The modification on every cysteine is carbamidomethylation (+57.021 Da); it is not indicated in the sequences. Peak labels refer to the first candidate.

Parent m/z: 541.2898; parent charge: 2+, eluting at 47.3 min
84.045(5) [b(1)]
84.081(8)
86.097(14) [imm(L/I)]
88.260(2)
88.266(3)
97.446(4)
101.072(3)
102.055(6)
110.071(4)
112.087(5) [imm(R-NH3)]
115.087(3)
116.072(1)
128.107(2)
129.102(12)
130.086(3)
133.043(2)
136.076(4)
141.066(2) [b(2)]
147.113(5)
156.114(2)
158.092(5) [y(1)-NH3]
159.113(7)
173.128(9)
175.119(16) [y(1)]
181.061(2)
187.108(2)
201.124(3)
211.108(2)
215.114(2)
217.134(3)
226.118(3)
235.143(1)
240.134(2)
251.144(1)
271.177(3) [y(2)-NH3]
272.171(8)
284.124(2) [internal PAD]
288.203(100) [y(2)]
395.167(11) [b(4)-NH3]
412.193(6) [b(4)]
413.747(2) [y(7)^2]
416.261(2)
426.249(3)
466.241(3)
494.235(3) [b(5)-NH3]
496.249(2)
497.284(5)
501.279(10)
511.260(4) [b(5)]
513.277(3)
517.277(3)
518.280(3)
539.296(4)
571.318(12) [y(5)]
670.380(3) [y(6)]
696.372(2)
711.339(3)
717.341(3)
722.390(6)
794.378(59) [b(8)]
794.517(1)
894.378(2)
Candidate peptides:
- (+26)-GGDRVPADLR: 0.65
- (+26)-GGDRVPADIR: 0.20

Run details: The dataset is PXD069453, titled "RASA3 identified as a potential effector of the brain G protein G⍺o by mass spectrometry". The analysed material came from Mus musculus. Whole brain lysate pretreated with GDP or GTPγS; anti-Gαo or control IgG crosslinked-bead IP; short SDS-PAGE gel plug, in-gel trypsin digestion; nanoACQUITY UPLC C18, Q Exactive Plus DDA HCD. Sample details: material: whole brain lysate immunoprecipitate; treatment: anti-Gαo IP, GDP; dose: 100 µM nucleotide; extract: gel plug in-gel tryptic digest. Enzymatic digestion was performed using trypsin. The spectra come from Q Exactive Plus, and fragmentation was by HCD.